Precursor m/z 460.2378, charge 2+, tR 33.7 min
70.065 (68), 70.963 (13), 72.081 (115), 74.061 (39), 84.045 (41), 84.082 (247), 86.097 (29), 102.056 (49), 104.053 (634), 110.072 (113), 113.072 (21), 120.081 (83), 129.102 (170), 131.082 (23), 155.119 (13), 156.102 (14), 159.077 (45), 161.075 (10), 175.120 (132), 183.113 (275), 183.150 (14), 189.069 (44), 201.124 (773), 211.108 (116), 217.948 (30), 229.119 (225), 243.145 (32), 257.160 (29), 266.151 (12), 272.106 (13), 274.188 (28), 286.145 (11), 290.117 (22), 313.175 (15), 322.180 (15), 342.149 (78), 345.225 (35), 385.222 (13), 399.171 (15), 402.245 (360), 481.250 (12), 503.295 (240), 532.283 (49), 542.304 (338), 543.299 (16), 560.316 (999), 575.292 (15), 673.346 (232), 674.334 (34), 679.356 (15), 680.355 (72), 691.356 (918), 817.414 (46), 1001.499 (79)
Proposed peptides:
- EVMGTGAVR 99%
Modifications: none
Molecular formula: C37H66N12O13S
Matched intensity: 80%
Measured neutral mass: 918.461 Da
Order not fixed by the main ion series: E1-V2
Ions assigned:
mz,ion
72.081,immonium V
74.061,immonium T
84.045,immonium E-H2O
102.056,a1
104.053,immonium M
131.082,int. GT-CO
159.077,int. GT
161.075,int. MG-CO
175.120,y1
189.069,int. MG
201.124,a2
211.108,b2-H2O
229.119,b2
243.145,y5-H2O^2
257.160,y2-NH3
272.106,int. MGT-H2O
274.188,y2
290.117,int. MGT
342.149,b3-H2O
345.225,y3
385.222,y4-NH3
399.171,b4-H2O
402.245,y4
503.295,y5
542.304,y6-H2O
560.316,y6
673.346,y7-H2O
674.334,y7-NH3
691.356,y7

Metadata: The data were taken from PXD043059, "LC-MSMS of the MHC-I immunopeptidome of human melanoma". The sample was taken from Homo sapiens. Proteolytic digestion was not part of the sample preparation. Note that the instrument was orbitrap.